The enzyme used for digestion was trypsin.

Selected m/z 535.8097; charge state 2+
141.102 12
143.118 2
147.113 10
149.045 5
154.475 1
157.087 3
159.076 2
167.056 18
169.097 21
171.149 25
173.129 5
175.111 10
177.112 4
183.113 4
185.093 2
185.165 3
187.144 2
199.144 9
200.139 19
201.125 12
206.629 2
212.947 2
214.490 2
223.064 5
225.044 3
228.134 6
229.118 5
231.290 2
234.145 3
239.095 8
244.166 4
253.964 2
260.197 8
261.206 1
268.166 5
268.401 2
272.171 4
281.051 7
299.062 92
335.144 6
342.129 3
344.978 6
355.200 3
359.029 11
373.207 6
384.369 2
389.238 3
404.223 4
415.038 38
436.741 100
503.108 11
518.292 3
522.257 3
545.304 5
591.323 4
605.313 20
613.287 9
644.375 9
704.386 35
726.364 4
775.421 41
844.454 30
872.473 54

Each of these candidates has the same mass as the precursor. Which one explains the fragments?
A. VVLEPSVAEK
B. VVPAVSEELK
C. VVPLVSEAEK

B, sequence VVPAVSEELK. How many b and y ions match? 4 for A, 9 for B and 5 for C.

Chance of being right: 0.99
Ion assignments:
| m/z | ion |
|---|---|
| 141.102 | internal-PA-CO |
| 147.113 | y1 |
| 169.097 | internal-PA |
| 171.149 | a2 |
| 199.144 | b2 |
| 260.197 | y2 |
| 268.166 | internal-VPA |
| 355.200 | internal-PAVS |
| 389.238 | y3 |
| 436.741 | y8++ |
| 605.313 | y5 |
| 613.287 | internal-PAVSEE |
| 704.386 | y6 |
| 775.421 | y7 |
| 872.473 | y8 |